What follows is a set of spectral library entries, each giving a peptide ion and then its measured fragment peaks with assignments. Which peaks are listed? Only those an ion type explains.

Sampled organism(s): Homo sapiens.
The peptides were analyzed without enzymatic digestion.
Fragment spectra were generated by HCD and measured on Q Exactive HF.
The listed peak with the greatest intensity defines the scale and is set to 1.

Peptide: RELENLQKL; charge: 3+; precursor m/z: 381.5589
84.046=0.286 = Imm-E-H2O
84.082=0.180 = Imm-K-NH3
86.098=1.000 = Imm-L/I
87.057=0.158 = Imm-N
101.072=0.070 = Imm-Q
102.056=0.352 = Imm-E
112.088=0.040 = Imm-R-NH3
132.103=0.084 = y1
258.160=0.033 = a2
260.199=0.196 = y2
269.126=0.029 = b2-NH3
286.153=0.405 = b2
370.248=0.109 = y3-H2O
371.241=0.146 = a3
388.259=0.082 = y3
399.238=0.458 = b3
500.287=0.057 = a4
501.344=0.039 = y4
528.282=0.217 = b4
598.360=0.026 = y5-NH3
614.330=0.035 = a5
625.302=0.026 = b5-NH3
642.325=0.202 = b5
How sure: secure

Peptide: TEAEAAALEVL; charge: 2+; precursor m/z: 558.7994
84.046=0.126 = Imm-E-H2O
86.098=1.000 = Imm-L/I
102.056=0.385 = Imm-E
132.103=0.456 = y1
203.104=0.123 = a2
231.100=0.123 = b2
231.173=0.294 = y2
272.126=0.086 = AEA internal
284.126=0.036 = b3-H2O
302.137=0.055 = b3
314.173=0.074 = ALE internal
343.164=0.060 = AEAA internal
431.182=0.045 = b4
502.220=0.037 = b5
555.244=0.098 = b6-H2O
573.256=0.098 = b6
626.282=0.142 = b7-H2O
644.294=0.219 = b7
739.365=0.054 = b8-H2O
757.376=0.068 = b8
How sure: secure

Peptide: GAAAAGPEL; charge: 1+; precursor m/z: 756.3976
70.066=0.269 = Imm-P
84.046=0.056 = Imm-E-H2O
86.098=0.145 = Imm-L/I
101.072=0.030 = a2
102.056=0.021 = Imm-E
115.088=0.035 = AA-CO internal
127.088=0.098 = GP-CO internal
129.067=0.030 = b2
143.083=0.021 = AA internal
155.083=0.331 = GP internal
199.109=0.066 = PE-CO internal
200.105=0.180 = b3
214.121=0.038 = AAA internal
226.120=0.141 = AGP internal
227.104=0.427 = PE internal
243.136=0.135 = y2-H2O
243.148=0.083 = a4
261.147=0.042 = y2
271.142=0.283 = b4
284.126=0.464 = GPE internal
297.158=0.141 = AAGP internal
314.185=0.144 = a5
340.189=0.096 = y3-H2O
342.180=0.116 = b5
355.164=0.171 = AGPE internal
358.200=1.000 = y3
371.207=0.096 = a6
381.191=0.039 = b6-H2O
397.211=0.084 = y4-H2O
399.202=0.136 = b6
415.222=0.505 = y4
468.249=0.049 = y5-H2O
486.260=0.153 = y5
539.287=0.032 = y6-H2O
557.299=0.042 = y6
607.289=0.023 = b8-H2O
How sure: secure

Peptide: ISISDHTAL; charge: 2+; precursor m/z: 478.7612
74.061=0.020 = Imm-T
86.098=1.000 = Imm-L/I
110.073=0.061 = Imm-H
132.103=0.075 = y1
173.094=0.029 = TA internal
173.130=0.180 = a2
201.125=0.141 = b2
239.116=0.022 = HT internal
253.094=0.015 = DH internal
296.199=0.018 = b3-H2O
340.129=0.027 = SDH internal
423.237=0.023 = y4-H2O
441.176=0.022 = SDHT internal
441.248=0.035 = y4
453.212=0.019 = ISDH internal
625.300=0.038 = y6-H2O
643.309=0.043 = y6
738.381=0.019 = y7-H2O
756.395=0.036 = y7
825.414=0.020 = b8
843.427=0.056 = y8
How sure: secure

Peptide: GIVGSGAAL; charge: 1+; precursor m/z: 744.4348
72.082=1.000 = Imm-V
86.098=0.599 = Imm-L/I
143.119=0.261 = a2
171.114=0.514 = b2
200.105=0.174 = GAA internal
203.141=0.351 = y2
216.100=0.245 = SGA internal
244.131=0.115 = VGS internal
270.183=0.190 = b3
273.122=0.581 = GSGA internal
287.137=0.258 = SGAA internal
301.152=0.185 = VGSG internal
327.205=0.123 = b4
386.244=0.307 = a5
414.243=0.219 = b5
457.243=0.156 = y6-H2O
475.255=0.212 = y6
514.303=0.357 = a7
524.288=0.441 = b7-H2O
542.299=0.167 = b7
574.326=0.142 = y7
585.339=0.197 = a8
595.325=0.186 = b8-H2O
613.335=0.112 = b8
How sure: probable
Other candidates: GLVNASAL - outside chance